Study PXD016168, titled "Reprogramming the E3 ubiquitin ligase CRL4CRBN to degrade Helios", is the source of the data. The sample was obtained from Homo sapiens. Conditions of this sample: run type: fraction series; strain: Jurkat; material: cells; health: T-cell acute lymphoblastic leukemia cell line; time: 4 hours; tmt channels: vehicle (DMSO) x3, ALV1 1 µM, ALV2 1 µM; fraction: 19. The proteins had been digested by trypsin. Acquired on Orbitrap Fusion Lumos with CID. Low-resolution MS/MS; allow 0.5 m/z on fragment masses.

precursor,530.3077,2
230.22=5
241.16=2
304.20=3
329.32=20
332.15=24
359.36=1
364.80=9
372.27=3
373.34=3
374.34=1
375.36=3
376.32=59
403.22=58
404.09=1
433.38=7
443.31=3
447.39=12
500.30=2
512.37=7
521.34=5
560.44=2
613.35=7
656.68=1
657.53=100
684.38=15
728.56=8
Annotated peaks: y1 376.32; y3 560.44; y4 657.53; y4++ 329.32; y5 728.56; y5++ 364.80; b3 332.15; b4 403.22; b5 500.30; b7 684.38; a3 304.20; precursor-H2O++ 521.34; b4 isotope 404.09
Peptide: [+42.0106]-M[+15.9949]AAAPALK[+229.1629]
Probability: 0.95
Calculated monoisotopic mass: 1058.5997 Da; Share of listed intensity explained: 85%; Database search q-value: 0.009; Protein's organism: Homo sapiens; Residues whose order the peaks leave open: M1-A3, A6-L7